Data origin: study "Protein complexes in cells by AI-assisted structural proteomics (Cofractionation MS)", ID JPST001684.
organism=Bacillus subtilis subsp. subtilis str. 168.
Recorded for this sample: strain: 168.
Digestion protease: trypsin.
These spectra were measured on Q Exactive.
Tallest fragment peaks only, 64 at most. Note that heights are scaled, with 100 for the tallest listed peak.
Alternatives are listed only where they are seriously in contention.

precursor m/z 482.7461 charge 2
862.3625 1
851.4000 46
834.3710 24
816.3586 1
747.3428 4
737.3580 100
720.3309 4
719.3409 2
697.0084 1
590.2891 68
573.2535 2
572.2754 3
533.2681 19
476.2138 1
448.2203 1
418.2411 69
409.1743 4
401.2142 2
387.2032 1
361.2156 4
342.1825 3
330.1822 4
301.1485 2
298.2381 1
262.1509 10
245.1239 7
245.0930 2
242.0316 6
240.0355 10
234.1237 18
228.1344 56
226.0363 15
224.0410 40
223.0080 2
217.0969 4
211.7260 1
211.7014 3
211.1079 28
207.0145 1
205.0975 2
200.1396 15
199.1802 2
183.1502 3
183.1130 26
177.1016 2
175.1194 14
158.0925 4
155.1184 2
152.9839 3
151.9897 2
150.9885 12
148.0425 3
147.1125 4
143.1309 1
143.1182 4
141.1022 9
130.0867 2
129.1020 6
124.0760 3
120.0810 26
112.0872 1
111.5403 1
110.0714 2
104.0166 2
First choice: INFGDGVSR (firm)
PTMs: none | Chemical formula: C41H65N13O14 | Explained intensity: 70% | Cleavages seen: 8 of 8 | From protein: Ferric uptake regulation protein (fur, P54574) | Position in protein: 75-83 | Species: Bacillus subtilis | Precursor neutral mass: 963.478 Da
Assignments: immonium R-NH3 (112.0872), immonium F (120.0810), y1-NH3 (158.0925), y1 (175.1194), internal FG-CO (177.1016), a2 (200.1396), internal FG (205.0975), b2-NH3 (211.1079), b2 (228.1344), y2-NH3 (245.1239), y2 (262.1509), y3 (361.2156), y4-NH3 (401.2142), y4 (418.2411), y5 (533.2681), y6-H2O (572.2754), y6 (590.2891), y7-H2O (719.3409), y7-NH3 (720.3309), y7 (737.3580), y8-NH3 (834.3710), y8 (851.4000)